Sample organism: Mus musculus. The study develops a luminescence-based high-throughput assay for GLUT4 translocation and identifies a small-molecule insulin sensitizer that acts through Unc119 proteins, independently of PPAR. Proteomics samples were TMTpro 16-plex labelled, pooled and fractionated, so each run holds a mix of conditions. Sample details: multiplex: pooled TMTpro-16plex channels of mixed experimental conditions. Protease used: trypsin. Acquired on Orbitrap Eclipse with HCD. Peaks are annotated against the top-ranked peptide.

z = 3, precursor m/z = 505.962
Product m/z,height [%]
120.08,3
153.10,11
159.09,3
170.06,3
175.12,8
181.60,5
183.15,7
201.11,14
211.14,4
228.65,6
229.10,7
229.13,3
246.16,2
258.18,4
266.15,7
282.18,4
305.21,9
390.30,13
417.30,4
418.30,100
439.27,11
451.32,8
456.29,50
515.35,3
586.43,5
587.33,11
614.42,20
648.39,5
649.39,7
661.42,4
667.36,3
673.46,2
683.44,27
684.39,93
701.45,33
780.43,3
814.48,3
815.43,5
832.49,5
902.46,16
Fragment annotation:
ion	m/z
y1+	175.12
int(PI-CO)	183.15
int(MP-CO)	201.11
int(PI)	211.14
y4++	228.65
int(MP)	229.10
y2-NH3+	229.13
y2+	246.16
int(PIA)	282.18
cleaved tag	305.21
a1+	390.30
b1+	418.30
y4-NH3+	439.27
y4+	456.29
b2+	515.35
a3+	586.43
y5+	587.33
b3+	614.42
y6-NH3+	667.36
a4+	673.46
b4-H2O+	683.44
y6+	684.39
b4+	701.45
b5-H2O+	814.48
y7+	815.43
b5+	832.49
y8+	902.46
Proposed sequence: [+304.2071]-LPVSMPMPIAR
How sure: 99%
Chemical formula: C62[13C]7H119N15[15N]2O16S2; Theoretical neutral mass: 1514.8638 Da; Share of listed intensity explained: 88%; Observed mass: 1514.864 Da; Order not fixed by the main ion series: P8-I9